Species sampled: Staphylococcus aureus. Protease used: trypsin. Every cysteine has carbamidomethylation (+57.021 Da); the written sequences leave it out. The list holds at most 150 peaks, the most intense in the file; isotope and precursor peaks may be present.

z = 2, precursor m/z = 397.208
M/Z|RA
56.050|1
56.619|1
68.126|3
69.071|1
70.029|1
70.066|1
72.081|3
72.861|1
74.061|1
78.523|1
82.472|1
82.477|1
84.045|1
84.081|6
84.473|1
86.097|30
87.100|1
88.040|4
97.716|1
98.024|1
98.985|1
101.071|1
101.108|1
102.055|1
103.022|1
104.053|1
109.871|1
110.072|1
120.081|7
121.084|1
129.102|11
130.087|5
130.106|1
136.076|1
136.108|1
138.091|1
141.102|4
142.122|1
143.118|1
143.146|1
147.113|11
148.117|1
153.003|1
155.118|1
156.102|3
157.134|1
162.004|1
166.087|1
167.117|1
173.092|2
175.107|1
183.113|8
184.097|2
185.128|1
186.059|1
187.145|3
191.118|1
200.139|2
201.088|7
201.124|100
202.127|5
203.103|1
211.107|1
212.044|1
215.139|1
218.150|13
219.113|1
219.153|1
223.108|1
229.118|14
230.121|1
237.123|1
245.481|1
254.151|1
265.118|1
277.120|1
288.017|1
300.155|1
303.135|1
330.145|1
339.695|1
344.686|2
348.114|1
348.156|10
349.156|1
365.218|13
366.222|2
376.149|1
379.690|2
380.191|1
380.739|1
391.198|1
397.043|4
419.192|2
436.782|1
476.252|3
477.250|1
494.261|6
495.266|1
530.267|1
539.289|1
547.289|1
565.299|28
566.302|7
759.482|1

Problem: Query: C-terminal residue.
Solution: K, that is, lysine.

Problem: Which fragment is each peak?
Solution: 84.045: Imm-E-H2O, 84.081: Imm-K-NH3, 86.097: Imm-L/I, 87.100: Imm-L/I M+1, 88.040: a1, 101.108: Imm-K, 102.055: Imm-E, 120.081: Imm-F, 121.084: Imm-F M+1, 129.102: y1-H2O, 130.087: y1-NH3, 130.106: y1-H2O M+1, 147.113: y1, 148.117: y1 M+1, 157.134: internal LA-CO, 173.092: internal AE-CO, 185.128: internal LA, 191.118: internal FA-CO, 200.139: y2-H2O, 201.088: internal AE, 201.124: a2, 202.127: a2 M+1, 211.107: b2-H2O, 218.150: y2, 219.113: internal FA, 219.153: y2 M+1, 229.118: b2, 230.121: b2 M+1, 277.120: internal EF, 300.155: b3, 330.145: internal AEF-H2O, 339.695: y6^2, 348.156: internal AEF, 349.156: internal AEF M+1, 365.218: y3, 366.222: y3 M+1, 419.192: internal AEFA, 476.252: y4-H2O, 494.261: y4, 495.266: y4 M+1, 547.289: y5-H2O, 565.299: y5, 566.302: y5 M+1

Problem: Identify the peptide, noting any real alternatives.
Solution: DLAEFAK
Certainty: 0.99

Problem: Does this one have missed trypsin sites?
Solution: There are none.

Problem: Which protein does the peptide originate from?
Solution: Phosphate acyltransferase (plsX, P65738), residues 263 to 269.

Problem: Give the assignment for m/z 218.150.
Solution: m/z 218.150 is due to y2, that is, the last 2 residues (AK), charge 1+.

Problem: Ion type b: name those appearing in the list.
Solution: b2 and b3.